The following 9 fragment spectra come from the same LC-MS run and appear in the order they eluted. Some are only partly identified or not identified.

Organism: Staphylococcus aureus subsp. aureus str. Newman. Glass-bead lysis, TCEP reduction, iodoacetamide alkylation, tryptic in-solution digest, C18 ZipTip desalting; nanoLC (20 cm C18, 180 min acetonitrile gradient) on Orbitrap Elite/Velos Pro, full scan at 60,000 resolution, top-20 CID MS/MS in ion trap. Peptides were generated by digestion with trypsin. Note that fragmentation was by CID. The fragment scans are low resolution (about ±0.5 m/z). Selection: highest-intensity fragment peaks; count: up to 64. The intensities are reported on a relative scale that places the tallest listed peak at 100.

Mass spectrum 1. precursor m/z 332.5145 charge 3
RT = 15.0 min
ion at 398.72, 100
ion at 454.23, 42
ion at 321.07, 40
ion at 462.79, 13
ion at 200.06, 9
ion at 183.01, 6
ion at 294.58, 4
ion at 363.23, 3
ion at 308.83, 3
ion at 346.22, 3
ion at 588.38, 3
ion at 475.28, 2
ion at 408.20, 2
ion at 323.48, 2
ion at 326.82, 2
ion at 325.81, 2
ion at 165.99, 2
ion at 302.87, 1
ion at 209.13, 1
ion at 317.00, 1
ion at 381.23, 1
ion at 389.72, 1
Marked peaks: 183.01 b2-NH3, 200.06 b2, 294.58 y6++, 308.83 y9+++, 346.22 y4, 363.23 y7++, 398.72 y8++, 408.20 b4, 454.23 y9-H2O++ or y9-NH3++, 462.79 y9++, 475.28 y5, 588.38 y6
Leading candidate: AQAHIEAGAK (almost certain, 99%)
Intensity explained: 78%
Neutral mass: 994.522 Da
Order taken from the database: A7-K10

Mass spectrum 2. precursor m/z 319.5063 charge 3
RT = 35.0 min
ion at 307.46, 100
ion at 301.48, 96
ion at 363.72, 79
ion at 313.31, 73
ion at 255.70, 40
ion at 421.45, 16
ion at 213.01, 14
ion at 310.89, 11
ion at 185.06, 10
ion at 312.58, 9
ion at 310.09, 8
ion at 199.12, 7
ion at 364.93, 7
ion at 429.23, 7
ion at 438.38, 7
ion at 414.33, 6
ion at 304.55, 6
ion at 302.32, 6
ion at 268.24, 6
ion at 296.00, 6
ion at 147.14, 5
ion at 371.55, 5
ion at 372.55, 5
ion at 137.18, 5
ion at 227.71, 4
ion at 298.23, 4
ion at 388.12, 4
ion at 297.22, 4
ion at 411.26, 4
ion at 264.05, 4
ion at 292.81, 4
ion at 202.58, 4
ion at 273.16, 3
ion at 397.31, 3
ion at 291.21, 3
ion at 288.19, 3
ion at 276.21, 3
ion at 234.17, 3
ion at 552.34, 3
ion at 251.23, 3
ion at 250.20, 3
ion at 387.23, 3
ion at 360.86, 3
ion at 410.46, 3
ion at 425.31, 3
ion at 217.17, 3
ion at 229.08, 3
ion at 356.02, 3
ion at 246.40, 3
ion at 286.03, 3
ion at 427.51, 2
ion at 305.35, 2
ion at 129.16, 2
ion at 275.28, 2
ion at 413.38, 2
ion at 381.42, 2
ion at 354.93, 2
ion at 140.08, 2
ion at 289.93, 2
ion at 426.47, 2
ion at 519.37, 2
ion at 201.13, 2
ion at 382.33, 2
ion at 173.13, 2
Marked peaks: 147.14 y1, 213.01 b2-H2O, 255.70 y4++, 313.31 y5++, 363.72 y6++
Leading candidate: ETTDLLHK (almost certain, 99%)
Intensity explained: 32%
Protein match: UPF0478 protein SAV1739 (SAV1739, Q99TC5)
Residues: 54-61
Taxon: Staphylococcus aureus
Neutral mass: 955.497 Da
Order taken from the database: E1-T2, L5-H7

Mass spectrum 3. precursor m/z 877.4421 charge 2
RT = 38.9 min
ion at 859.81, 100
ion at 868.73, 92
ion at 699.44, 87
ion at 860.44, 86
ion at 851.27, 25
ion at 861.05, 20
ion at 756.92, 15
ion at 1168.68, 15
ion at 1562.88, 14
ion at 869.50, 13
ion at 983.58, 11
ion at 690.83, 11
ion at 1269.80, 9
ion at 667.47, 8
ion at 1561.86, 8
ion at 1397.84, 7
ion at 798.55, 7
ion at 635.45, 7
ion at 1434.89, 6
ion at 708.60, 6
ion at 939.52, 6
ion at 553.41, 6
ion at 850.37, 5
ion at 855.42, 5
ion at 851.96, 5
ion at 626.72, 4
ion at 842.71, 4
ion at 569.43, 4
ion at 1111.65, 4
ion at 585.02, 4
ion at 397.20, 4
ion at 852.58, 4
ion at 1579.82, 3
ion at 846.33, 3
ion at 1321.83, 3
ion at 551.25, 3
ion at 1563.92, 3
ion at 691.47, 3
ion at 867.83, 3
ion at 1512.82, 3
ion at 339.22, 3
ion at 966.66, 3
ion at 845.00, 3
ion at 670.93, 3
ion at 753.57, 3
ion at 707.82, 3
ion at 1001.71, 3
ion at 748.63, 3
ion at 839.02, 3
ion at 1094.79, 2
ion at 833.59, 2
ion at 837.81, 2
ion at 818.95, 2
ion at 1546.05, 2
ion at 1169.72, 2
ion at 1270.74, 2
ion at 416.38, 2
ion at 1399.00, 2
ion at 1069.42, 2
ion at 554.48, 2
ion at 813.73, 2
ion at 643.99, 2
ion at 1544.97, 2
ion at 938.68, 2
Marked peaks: 339.22 b3-H2O, 397.20 b4-NH3, 416.38 y3, 553.41 y4, 554.48 y4 iso1, 569.43 b6-NH3, 585.02 y10++, 635.45 y11++, 667.47 y5, 670.93 y12++, 690.83 y13-H2O++ or y13-NH3++, 699.44 y13++, 753.57 b8-H2O, 756.92 y14++, 798.55 y6, 852.58 y7-NH3, 868.73 parent-H2O++, 869.50 y7, 939.52 b10-NH3, 966.66 y8-NH3, 983.58 y8, 1111.65 y9, 1168.68 y10, 1169.72 y10 iso1, 1269.80 y11, 1270.74 y11 iso1, 1397.84 y13, 1399.00 y13 iso1, 1512.82 y14, 1561.86 b15-H2O, 1562.88 b15-NH3, 1563.92 b15-NH3 iso1, 1579.82 b15
Leading candidate: QIDGATGQNAMNHIKR (almost certain, 99%)
Intensity explained: 54%
Neutral mass: 1752.870 Da
Order taken from the database: Q1-I2, I14-K15

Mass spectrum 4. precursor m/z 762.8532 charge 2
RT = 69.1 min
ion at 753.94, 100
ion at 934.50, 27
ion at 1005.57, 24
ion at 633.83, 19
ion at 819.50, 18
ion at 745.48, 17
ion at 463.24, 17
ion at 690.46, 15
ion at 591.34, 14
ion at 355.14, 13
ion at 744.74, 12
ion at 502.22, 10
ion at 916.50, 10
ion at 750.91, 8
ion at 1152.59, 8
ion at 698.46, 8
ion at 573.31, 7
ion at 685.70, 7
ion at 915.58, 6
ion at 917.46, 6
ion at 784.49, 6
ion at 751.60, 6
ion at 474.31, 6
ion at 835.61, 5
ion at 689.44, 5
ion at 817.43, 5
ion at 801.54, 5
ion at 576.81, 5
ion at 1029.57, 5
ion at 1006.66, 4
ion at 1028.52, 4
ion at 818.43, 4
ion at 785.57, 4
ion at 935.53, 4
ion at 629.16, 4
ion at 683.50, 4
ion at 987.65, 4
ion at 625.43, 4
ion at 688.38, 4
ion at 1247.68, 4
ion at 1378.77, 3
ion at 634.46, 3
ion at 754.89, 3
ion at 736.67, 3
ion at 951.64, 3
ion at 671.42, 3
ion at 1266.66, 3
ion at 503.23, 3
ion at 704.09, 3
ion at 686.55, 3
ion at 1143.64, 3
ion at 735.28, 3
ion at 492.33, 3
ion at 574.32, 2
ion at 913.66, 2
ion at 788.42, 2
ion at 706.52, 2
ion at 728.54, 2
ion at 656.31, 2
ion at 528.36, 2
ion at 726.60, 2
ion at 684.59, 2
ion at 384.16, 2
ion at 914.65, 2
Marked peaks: 355.14 b3-H2O, 463.24 y4, 492.33 a4, 502.22 b4-H2O, 573.31 b5-H2O, 576.81 y10++, 591.34 b5 or y5, 633.83 y11++, 688.38 b6-H2O, 690.46 y6, 698.46 y12++, 753.94 parent-H2O++, 801.54 y7-H2O, 817.43 b7-H2O, 819.50 y7, 916.50 y8-H2O or b8-H2O, 934.50 y8, 935.53 y8 iso1, 1005.57 y9, 1006.66 y9 iso1, 1152.59 y10, 1247.68 b11, 1266.66 y11
Leading candidate: EENFADEVKGQMK (almost certain, 99%)
Intensity explained: 65%
Protein match: Elongation factor Ts (tsf, A6QGF7)
Residues: 281-293
Taxon: Staphylococcus aureus
Neutral mass: 1523.692 Da
Order taken from the database: V8-K9, G10-Q11, M12-K13

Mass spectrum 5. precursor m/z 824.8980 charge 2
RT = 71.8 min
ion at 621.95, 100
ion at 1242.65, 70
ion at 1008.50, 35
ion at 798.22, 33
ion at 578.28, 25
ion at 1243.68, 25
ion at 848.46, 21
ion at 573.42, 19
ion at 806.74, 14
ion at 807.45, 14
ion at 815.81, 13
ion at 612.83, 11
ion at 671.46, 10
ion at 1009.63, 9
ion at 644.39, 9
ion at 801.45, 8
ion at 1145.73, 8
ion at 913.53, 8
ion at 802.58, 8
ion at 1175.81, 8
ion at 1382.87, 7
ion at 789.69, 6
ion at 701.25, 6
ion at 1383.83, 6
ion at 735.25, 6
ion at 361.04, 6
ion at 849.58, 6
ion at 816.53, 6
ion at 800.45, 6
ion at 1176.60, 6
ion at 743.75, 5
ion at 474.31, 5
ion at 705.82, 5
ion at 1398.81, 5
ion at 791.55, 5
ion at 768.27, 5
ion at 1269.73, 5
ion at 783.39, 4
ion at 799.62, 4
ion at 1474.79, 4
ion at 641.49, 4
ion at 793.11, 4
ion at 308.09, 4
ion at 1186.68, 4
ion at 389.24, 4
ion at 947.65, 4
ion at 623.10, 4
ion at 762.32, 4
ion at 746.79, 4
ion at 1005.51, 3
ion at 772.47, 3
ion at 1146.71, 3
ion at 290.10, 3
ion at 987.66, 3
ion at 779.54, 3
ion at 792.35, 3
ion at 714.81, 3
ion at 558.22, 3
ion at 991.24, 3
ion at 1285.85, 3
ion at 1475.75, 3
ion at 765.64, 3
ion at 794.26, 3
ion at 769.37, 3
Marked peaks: 290.10 b3-H2O, 308.09 b3, 389.24 b4-H2O, 474.31 y4, 573.42 y10++, 612.83 y11-H2O++, 621.95 y11++, 641.49 b6, 644.39 y6, 671.46 y12++, 783.39 b7-H2O, 791.55 y7, 801.45 b7, 815.81 parent-H2O++, 848.46 y8, 849.58 y8 iso1, 1005.51 b9, 1008.50 y9, 1009.63 y9 iso1, 1145.73 y10, 1146.71 y10 iso1, 1242.65 y11, 1243.68 y11 iso1, 1474.79 b14, 1475.75 b14 iso1
Leading candidate: YGSVPHC(+57.02)GFGLGLER (almost certain, 99%)
Intensity explained: 61%
Protein match: Asparagine--tRNA ligase (asnS, A6QH05)
Residues: 390-404
Taxon: Staphylococcus aureus
Neutral mass: 1647.781 Da
Order taken from the database: Y1-S3, G10-L11, G12-E14

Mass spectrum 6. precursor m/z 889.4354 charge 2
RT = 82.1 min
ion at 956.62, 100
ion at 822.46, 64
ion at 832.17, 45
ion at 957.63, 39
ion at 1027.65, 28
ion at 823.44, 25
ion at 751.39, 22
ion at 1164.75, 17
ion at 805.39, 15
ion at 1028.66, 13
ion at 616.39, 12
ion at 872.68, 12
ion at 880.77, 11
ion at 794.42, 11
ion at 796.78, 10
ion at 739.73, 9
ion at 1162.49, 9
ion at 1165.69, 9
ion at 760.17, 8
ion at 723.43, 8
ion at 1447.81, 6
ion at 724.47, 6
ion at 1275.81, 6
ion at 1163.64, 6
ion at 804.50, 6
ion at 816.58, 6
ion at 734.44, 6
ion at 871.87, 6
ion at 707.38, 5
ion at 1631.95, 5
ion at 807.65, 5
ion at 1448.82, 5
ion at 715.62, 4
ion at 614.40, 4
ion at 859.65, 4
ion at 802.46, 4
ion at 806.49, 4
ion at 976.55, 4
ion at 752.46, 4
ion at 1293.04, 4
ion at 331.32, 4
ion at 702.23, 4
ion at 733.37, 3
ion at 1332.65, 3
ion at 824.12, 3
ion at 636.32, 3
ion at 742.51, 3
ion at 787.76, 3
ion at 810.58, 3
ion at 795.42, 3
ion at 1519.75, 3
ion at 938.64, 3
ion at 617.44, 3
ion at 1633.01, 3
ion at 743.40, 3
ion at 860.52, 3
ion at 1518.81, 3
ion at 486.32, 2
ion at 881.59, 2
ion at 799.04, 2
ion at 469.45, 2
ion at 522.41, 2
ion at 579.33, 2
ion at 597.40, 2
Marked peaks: 331.32 y3, 486.32 b5, 597.40 b6-NH3, 614.40 b6, 616.39 y6, 617.44 y6 iso1, 723.43 a7, 733.37 b7-H2O, 734.44 b7-NH3, 739.73 y14++, 751.39 b7, 752.46 b7 iso1, 760.17 b15++, 794.42 a8, 796.78 y15++, 802.46 y7, 804.50 b8-H2O, 805.39 b8-NH3, 806.49 b8-NH3 iso1, 822.46 b8, 823.44 b8 iso1, 832.17 y16++, 859.65 y8, 860.52 y8 iso1, 880.77 parent-H2O++, 938.64 y9-H2O, 956.62 y9, 957.63 y9 iso1, 976.55 b10, 1027.65 y10, 1028.66 y10 iso1, 1162.49 b11, 1163.64 b11 iso1, 1164.75 y11, 1165.69 y11 iso1, 1275.81 y12-NH3, 1332.65 b13, 1447.81 b14, 1448.82 b14 iso1, 1518.81 b15, 1519.75 b15 iso1, 1631.95 b16, 1633.01 b16 iso1
Leading candidate: DANGQQHAPGWGLDALK (almost certain, 99%)
Intensity explained: 87%
Protein match: Uncharacterized protein (NWMN_0347, A0A0H3K6W6)
Residues: 149-165
Taxon: Staphylococcus aureus
Neutral mass: 1776.856 Da
Order taken from the database: G4-Q5, G12-L13

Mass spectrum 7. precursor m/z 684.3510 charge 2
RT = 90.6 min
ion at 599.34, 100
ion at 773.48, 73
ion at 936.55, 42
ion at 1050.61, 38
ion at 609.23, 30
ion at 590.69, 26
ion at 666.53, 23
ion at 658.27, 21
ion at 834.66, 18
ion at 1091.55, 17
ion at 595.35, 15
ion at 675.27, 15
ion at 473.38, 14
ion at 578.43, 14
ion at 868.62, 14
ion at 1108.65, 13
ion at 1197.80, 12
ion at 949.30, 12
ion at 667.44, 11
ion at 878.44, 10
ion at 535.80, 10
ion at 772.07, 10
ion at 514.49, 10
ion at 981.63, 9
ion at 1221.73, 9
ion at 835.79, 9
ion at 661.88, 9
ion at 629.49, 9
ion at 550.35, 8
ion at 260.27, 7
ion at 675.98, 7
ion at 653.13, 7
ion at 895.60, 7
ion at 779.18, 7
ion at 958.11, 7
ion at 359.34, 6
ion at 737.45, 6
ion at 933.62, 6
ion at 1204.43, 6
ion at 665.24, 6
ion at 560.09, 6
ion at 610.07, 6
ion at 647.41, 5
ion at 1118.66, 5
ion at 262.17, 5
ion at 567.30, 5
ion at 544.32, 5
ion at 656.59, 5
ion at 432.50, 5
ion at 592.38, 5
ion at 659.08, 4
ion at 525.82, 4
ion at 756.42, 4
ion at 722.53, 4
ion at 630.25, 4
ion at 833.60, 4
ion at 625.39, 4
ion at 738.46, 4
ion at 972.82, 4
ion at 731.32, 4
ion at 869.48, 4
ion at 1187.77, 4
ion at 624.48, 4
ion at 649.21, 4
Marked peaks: 260.27 y2, 359.34 y3, 473.38 y4, 525.82 y9++, 544.32 y5, 567.30 a5, 578.43 b5-NH3, 595.35 b5, 599.34 y10++, 675.27 parent-H2O++, 756.42 y7-NH3, 773.48 y7, 878.44 b8-NH3, 895.60 b8, 936.55 y8, 1050.61 y9, 1091.55 b10-NH3, 1108.65 b10, 1197.80 y10, 1221.73 b11
Leading candidate: GIFNYDNANVLK (almost certain, 99%)
Intensity explained: 53%
Protein match: Uncharacterized protein (NWMN_0905, A0A0H3KC02)
Residues: 4-15
Taxon: Staphylococcus aureus
Neutral mass: 1366.687 Da
Order taken from the database: G1-I2, D6-N7

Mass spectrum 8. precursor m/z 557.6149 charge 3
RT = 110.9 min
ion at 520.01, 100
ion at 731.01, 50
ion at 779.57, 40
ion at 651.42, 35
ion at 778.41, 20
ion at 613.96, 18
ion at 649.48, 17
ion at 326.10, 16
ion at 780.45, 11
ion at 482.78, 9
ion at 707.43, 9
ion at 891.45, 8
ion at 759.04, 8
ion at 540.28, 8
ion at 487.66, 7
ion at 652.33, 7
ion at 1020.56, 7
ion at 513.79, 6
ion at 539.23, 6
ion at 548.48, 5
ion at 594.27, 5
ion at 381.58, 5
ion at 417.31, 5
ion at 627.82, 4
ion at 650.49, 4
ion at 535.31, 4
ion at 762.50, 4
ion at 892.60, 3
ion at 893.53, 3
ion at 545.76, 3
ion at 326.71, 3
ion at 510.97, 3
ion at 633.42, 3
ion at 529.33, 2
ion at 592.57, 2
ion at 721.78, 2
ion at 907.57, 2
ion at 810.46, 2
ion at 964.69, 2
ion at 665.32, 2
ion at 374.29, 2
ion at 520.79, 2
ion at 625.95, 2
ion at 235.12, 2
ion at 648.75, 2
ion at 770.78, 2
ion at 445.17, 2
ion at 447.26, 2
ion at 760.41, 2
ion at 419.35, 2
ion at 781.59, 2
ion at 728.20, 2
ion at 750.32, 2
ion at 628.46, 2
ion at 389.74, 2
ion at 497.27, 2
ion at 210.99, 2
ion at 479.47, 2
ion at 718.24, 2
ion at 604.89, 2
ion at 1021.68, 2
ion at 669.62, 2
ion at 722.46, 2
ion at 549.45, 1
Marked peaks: 326.10 b5++ or y5++, 374.29 b3, 510.97 b9++, 594.27 y4, 649.48 y11++, 651.42 y5, 652.33 y5 iso1, 779.57 b6, 780.45 b6 iso1, 907.57 b8, 1020.56 b9
Leading candidate: M(+15.99)LLLYEAGIGTC(+57.02)WK (almost certain, 99%)
Intensity explained: 29%
Protein match: Nitroreductase family protein (NWMN_0773, A0A0H3KBN0)
Residues: 117-130
Taxon: Staphylococcus aureus
Neutral mass: 1669.823 Da
Order taken from the database: M1-L3, L4-E6, A7-G8, T11-K14

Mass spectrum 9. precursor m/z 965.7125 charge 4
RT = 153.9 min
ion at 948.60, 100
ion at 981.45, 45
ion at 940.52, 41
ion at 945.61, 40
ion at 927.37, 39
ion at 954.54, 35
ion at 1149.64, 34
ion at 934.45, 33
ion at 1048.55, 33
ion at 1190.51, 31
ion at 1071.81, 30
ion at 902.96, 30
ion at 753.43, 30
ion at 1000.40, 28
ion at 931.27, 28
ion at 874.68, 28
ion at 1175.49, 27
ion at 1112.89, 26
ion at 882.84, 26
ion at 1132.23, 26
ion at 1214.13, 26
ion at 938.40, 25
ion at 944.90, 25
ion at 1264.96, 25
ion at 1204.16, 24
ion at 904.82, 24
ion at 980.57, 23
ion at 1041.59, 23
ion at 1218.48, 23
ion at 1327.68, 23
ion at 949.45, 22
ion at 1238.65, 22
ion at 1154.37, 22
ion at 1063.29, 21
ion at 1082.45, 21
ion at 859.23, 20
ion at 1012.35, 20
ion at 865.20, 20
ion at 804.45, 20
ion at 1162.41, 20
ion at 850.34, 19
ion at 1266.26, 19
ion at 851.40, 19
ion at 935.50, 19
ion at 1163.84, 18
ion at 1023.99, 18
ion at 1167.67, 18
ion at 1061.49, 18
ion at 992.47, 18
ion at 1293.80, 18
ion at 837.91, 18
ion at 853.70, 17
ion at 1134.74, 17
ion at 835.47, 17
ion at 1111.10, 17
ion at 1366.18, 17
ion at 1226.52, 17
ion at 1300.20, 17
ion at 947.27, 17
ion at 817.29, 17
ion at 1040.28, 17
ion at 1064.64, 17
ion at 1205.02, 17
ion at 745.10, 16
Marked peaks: 940.52 b17++, 1048.55 y18++, 1061.49 b10, 1300.20 y22++
Leading candidate: EVFESLIDAGAEYIQVDEPILVTDDSESYENITR (about even, 60%); else another sequence or form (about even, 40%)
Neutral mass: 3858.821 Da